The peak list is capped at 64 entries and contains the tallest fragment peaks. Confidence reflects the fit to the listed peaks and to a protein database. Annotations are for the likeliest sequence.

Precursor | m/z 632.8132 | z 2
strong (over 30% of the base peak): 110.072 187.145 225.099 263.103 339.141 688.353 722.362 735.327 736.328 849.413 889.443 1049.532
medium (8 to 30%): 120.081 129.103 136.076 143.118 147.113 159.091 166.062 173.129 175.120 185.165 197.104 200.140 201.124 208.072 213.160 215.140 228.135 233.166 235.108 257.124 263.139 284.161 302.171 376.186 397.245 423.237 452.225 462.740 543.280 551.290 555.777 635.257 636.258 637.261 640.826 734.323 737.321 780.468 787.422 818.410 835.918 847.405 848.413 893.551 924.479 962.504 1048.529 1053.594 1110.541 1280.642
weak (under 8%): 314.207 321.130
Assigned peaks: 175.120 = y1, 818.410 = y7, 889.443 = y8, 263.103 = b2, 376.186 = b3, 235.108 = a2, 120.081 = immonium F
Rank 1: DFIAEGIDQTR
Confidence: tentative, 45%
Precursor neutral mass: 1263.612 Da

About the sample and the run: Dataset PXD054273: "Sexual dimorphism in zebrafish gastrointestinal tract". The sample under study is from Danio rerio. Experimental condition: material: gastrointestinal tract. Protease for the digest: trypsin. Instrument: Q Exactive HF; fragmentation: HCD.